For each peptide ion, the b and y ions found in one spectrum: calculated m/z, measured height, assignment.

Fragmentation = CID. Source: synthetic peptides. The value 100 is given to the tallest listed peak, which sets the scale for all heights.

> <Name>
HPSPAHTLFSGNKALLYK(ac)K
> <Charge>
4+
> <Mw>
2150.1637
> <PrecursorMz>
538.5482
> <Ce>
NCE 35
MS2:
    235.119 : 13 = b2
    236.155 : 1 = y5+++
    243.454 : 2 = b7+++
    245.624 : 2 = b5++
    259.834 : 1 = y6+++
    297.186 : 3 = y4++
    314.154 : 12 = b6++
    317.218 : 3 = y2
    340.546 : 1 = y8+++
    353.729 : 4 = y5++
    359.182 : 2 = b10+++
    364.677 : 14 = b7++
    388.564 : 2 = y10+++
    389.247 : 9 = y6++
    416.204 : 3 = b12+++
    421.219 : 9 = b8++
    437.587 : 6 = y11+++
    453.295 : 22 = y7++
    458.902 : 4 = b13+++
    475.282 : 3 = y12+++
    480.282 : 27 = y3
    482.581 : 20 = b14+++
    490.241 : 8 = b5
    494.754 : 11 = b9++
    508.964 : 4 = y13+++
    510.316 : 10 = y8++
    520.276 : 27 = b15+++
    554.651 : 3 = y14+++
    557.970 : 6 = b16+++
    566.780 : 2 = b11++
    578.330 : 3 = y15+++
    582.343 : 16 = y10++
    593.366 : 38 = y4
    610.681 : 12 = y16+++
    612.325 : 7 = b17+++
    623.802 : 15 = b12++
    627.300 : 7 = b6
    639.691 : 16 = y17+++
    655.877 : 56 = y11++
    669.027 : 8 = b18+++
    672.042 : 100 = y18+++
    687.849 : 9 = b13++
    706.450 : 44 = y5
    712.419 : 29 = y12++
    723.368 : 4 = b14++
    728.347 : 2 = b7
    762.943 : 26 = y13++
    777.487 : 20 = y6
    779.910 : 5 = b15++
    831.472 : 2 = y14++
    841.432 : 2 = b8
    905.582 : 2 = y7
    915.517 : 10 = y16++
    917.984 : 4 = b17++

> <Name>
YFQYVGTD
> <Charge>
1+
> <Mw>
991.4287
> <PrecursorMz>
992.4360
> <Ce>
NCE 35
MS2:
    311.139 : 3 = b2
    391.182 : 3 = y4
    439.198 : 18 = b3
    554.246 : 16 = y5
    602.261 : 35 = b4
    682.304 : 12 = y6
    701.329 : 100 = b5
    758.351 : 30 = b6
    859.398 : 44 = b7

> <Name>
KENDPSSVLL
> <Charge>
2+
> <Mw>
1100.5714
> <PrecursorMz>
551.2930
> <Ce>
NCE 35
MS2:
    245.186 : 18 = y2
    344.254 : 1 = y3
    429.204 : 20 = b8++
    485.746 : 100 = b9++
    487.215 : 12 = b4
    518.318 : 1 = y5
    615.371 : 9 = y6
    671.299 : 2 = b6
    730.398 : 1 = y7
    758.332 : 5 = b7
    857.400 : 52 = b8
    970.484 : 22 = b9

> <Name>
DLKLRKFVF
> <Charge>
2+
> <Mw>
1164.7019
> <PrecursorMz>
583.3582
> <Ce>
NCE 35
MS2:
    265.155 : 3 = y2
    377.750 : 3 = b6++
    451.285 : 8 = b7++
    469.303 : 23 = y7++
    470.297 : 11 = b4
    500.819 : 100 = b8++
    525.845 : 83 = y8++
    540.318 : 3 = y4
    626.398 : 3 = b5
    696.419 : 6 = y5
    754.493 : 8 = b6
    809.503 : 16 = y6
    901.562 : 6 = b7
    937.598 : 4 = y7
    1000.630 : 2 = b8

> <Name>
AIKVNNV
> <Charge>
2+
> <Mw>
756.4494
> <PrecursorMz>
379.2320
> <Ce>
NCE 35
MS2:
    118.086 : 4 = y1
    185.128 : 30 = b2
    232.129 : 6 = y2
    313.223 : 4 = b3
    320.692 : 13 = b6++
    346.172 : 4 = y3
    412.292 : 5 = b4
    445.241 : 9 = y4
    526.335 : 9 = b5
    573.336 : 100 = y5
    640.378 : 29 = b6

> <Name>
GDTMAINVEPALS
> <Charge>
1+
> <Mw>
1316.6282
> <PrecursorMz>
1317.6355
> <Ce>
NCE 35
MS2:
    387.224 : 4 = y4
    476.181 : 1 = b5
    516.266 : 5 = y5
    589.265 : 3 = b6
    703.308 : 3 = b7
    729.378 : 10 = y7
    802.376 : 23 = b8
    842.462 : 4 = y8
    913.499 : 43 = y9
    931.419 : 66 = b9
    1028.472 : 2 = b10
    1044.539 : 2 = y10
    1099.509 : 17 = b11
    1212.593 : 100 = b12